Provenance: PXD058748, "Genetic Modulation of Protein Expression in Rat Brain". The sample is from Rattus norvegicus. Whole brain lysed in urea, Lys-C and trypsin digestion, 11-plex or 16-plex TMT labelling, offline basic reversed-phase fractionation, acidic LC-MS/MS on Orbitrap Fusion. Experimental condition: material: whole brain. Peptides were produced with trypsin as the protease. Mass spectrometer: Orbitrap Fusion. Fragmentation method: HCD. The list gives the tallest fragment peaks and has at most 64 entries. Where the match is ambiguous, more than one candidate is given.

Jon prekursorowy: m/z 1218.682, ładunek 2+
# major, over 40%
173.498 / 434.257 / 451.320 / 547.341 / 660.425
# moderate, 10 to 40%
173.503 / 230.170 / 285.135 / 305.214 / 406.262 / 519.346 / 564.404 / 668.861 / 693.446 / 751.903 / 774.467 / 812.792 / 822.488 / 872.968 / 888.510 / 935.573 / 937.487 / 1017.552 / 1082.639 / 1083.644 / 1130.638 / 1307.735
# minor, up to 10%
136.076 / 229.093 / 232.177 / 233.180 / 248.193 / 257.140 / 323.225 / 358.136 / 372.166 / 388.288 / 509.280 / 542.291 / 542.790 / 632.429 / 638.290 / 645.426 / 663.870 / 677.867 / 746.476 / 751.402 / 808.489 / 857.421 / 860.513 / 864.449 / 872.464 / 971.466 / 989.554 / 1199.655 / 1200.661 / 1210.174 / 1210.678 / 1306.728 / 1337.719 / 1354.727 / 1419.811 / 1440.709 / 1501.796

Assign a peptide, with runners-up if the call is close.
[+304.2071]-ELINNELSHFLEEIK[+304.2071]
Match confidence: near certain

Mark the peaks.
- NN internal, 229.093
- HF-CO internal, 257.140
- HF internal, 285.135
- whole tag, 305.214
- NNE internal, 358.136
- SHF internal, 372.166
- a1, 406.262
- b1, 434.257
- y1, 451.320
- a2, 519.346
- b2, 547.341
- y2, 564.404
- a3, 632.429
- b3, 660.425
- b9-H2O²⁺, 668.861
- b9²⁺, 677.867
- y3, 693.446
- a4, 746.476
- b10²⁺, 751.402
- b10²⁺ iso1, 751.903
- b4, 774.467
- y4, 822.488
- a5, 860.513
- b12²⁺, 872.464
- b12²⁺ iso1, 872.968
- b5, 888.510
- y5, 935.573
- a6, 989.554
- b6, 1017.552
- y6, 1082.639
- y6 iso1, 1083.644
- b7, 1130.638
- b8-H2O, 1199.655
- b8-H2O iso1, 1200.661
- parent-NH3²⁺, 1210.174
- parent-NH3²⁺ iso1, 1210.678
- y8, 1306.728
- y8 iso1, 1307.735
- b9, 1354.727
- y9, 1419.811
- b10, 1501.796

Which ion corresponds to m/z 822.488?
m/z 822.488, ion y4, the last 4 residues (EEIK), charge 1+.